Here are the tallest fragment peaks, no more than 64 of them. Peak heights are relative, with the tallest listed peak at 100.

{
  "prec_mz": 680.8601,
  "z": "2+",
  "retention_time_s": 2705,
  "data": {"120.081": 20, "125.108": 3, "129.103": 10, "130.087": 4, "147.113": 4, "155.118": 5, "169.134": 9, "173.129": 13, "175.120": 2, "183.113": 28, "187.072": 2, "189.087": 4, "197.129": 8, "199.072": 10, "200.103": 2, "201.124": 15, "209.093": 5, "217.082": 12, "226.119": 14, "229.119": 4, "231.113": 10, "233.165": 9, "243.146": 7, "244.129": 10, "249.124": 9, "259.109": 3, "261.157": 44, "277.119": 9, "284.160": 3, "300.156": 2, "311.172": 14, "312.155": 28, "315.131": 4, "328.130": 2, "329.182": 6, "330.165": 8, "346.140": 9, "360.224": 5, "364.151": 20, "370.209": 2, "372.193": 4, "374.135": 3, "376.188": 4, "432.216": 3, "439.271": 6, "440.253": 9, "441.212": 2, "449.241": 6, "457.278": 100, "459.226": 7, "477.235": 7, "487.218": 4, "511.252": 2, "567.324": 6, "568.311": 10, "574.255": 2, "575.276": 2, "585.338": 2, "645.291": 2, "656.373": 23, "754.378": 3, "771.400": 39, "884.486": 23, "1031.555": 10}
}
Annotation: 457.278 -> y4; 261.157 -> y2; 771.400 -> y7; 312.155 -> b3-H2O; 183.113 -> b2-H2O; 656.373 -> y6; 884.486 -> y8; 120.081 -> imm. F; 364.151 -> internal SEF; 201.124 -> b2; 311.172 -> internal PVN; 226.119 -> internal QP; 173.129 -> a2; 217.082 -> internal SE; 568.311 -> y5-NH3; 199.072 -> internal SE-H2O; 1031.555 -> y9; 244.129 -> y2-NH3; 129.103 -> y1-H2O; 249.124 -> internal EF-CO; 169.134 -> internal PV-CO; 277.119 -> internal EF; 346.140 -> internal SEF-H2O; 440.253 -> y4-NH3; 330.165 -> b3; 197.129 -> internal PV; 459.226 -> b4-H2O; 477.235 -> b4; 243.146 -> y2-H2O; 439.271 -> y4-H2O; 449.241 -> a4; 360.224 -> y3; 147.113 -> y1; 229.119 -> internal LD; 376.188 -> internal FLD; 189.087 -> internal SE-CO; 315.131 -> internal DAQ; 130.087 -> y1-NH3; 259.109 -> internal EF-H2O; 754.378 -> y7-NH3; 200.103 -> internal AQ; 300.156 -> internal LDA; 585.338 -> y5; 187.072 -> internal DA
Call: LSEFLDAQPVNK
Confidence: 0.99
PTMs: none | Elemental formula: C61H97N15O20 | Theoretical neutral mass: 1359.7034 Da | Precursor error: +1.6 ppm | Protein match: Hexokinase-3 (HK3, P52790) | Location: 147-158 | Taxon: Homo sapiens | Residues the ladder does not order: L1-S2

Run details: Origin (species): Homo sapiens. These are HCD spectra.